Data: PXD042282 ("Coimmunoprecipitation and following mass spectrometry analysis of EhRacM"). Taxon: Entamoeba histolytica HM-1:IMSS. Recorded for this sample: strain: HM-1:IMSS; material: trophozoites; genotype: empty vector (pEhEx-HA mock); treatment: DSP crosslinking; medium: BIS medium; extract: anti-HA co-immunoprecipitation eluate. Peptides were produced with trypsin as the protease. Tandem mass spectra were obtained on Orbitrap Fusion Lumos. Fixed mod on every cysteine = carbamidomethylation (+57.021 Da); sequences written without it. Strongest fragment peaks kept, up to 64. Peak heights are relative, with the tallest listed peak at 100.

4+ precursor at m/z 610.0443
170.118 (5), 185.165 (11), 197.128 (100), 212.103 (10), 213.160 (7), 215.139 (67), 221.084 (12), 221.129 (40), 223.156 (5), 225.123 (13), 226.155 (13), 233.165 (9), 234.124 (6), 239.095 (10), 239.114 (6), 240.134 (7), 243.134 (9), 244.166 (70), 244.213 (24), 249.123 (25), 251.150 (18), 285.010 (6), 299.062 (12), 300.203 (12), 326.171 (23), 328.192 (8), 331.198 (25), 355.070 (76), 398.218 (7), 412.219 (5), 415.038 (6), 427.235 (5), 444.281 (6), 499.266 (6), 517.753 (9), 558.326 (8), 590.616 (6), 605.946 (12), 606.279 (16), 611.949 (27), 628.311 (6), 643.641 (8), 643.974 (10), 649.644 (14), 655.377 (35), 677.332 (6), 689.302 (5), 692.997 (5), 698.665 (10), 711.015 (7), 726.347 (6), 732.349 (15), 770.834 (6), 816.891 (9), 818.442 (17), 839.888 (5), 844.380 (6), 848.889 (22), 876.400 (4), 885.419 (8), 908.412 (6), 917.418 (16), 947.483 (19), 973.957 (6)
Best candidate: EITFLHTEDM(ox)EKEYPNLSPK, probability 0.99
Modified residues: oxidation on M10
Chemical formula: C108H165N25O37S
Theoretical neutral mass: 2436.1519 Da
Error: -1.6 ppm
Share of listed intensity explained: 58%
Backbone bonds with an ion: 12 of 19
Organism: Entamoeba histolytica
What each peak is: y2+ +PK = 244.166 | y3+ +S = 331.198 | y4+ +L = 444.281 | y5+ +N = 558.326 | y6+ +P = 655.377 | y6++ = 328.192 | y7+ +Y = 818.442 | y8+ +E = 947.483 | y14++ = 848.889 | y15++ +H = 917.418 | y15+++ = 611.949 | y16++ +L = 973.957 | y16+++ = 649.644 | y17+++ +F = 698.665 | y18+++ +T = 732.349 | b2+ +EI = 243.134 | y2-H2O+ = 226.155 | y14-CH4SO++ = 816.891 | y14-H2O++ = 839.888 | y15-CH4SO++ = 885.419 | y15-H2O++ = 908.412 | b2-H2O+ = 225.123 | b3-H2O+ = 326.171 | a2+ = 215.139 | internal PN = 212.103 | internal TF-CO = 221.129 | internal LH-CO = 223.156 | internal HT = 239.114 | internal TF = 249.123 | internal LH = 251.150 | internal FLH = 398.218 | internal PNLS = 412.219 | internal TFLH = 499.266